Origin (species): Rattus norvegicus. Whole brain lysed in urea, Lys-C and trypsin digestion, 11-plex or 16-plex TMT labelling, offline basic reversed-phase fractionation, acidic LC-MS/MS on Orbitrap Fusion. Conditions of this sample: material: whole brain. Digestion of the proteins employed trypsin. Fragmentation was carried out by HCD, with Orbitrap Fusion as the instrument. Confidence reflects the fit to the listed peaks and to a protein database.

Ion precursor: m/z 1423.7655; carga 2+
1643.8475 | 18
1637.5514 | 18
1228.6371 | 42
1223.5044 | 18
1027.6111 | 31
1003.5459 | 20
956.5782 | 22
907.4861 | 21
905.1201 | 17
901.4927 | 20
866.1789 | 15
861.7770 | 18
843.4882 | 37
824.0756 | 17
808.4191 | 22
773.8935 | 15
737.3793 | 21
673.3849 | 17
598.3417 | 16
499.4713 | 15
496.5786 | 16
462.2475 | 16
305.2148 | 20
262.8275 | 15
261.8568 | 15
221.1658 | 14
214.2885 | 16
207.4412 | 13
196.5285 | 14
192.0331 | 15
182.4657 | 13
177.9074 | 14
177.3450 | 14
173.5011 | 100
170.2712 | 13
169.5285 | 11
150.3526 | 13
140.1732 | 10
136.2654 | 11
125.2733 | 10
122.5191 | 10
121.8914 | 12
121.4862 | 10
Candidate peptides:
* [TMTpro]-M[Oxidation]GVEAVLALLEATPETPAC[Carbamidomethyl]VVSLR: 60%
* other: 40%
Precursor neutral mass: 2845.516 Da
Explained peaks: 901.49 y8, 1228.64 y11, 737.38 b4, 808.42 b5, 907.49 b6, 673.38 b4-64, 843.49 b6-64, 956.58 b7-64, 1027.61 b8-64, 305.21 whole tag